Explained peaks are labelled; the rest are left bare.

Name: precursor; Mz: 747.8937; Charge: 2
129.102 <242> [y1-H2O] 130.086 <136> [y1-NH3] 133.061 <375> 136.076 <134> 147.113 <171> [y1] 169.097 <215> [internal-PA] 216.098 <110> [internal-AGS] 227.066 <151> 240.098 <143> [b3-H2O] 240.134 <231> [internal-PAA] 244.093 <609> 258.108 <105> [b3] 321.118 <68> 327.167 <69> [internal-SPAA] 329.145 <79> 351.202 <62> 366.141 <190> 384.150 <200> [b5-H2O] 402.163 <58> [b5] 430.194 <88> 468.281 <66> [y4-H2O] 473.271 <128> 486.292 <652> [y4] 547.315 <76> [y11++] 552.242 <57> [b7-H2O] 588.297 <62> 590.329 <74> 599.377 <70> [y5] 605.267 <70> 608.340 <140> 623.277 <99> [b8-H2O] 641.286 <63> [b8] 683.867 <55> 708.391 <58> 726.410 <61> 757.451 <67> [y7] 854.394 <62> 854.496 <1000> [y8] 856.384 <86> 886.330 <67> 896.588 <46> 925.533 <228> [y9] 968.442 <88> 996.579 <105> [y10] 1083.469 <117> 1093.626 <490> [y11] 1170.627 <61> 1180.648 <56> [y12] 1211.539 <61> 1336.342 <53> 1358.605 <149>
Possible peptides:
  EGAGSPAAPGTLPLEK [0.99]
Mods: none
Molecular formula: C65H107N17O23
Matched intensity: 60%
Bond coverage: 10 of 15
Precursor neutral mass: 1493.773 Da
Order not fixed by the main ion series: E1-A3, G10-T11, P13-E15

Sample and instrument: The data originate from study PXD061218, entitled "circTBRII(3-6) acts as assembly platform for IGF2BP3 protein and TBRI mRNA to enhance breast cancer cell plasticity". The sample was obtained from Homo sapiens. The proteins underwent trypsin digestion. Instrument: Orbitrap Exploris 480; fragmentation: HCD.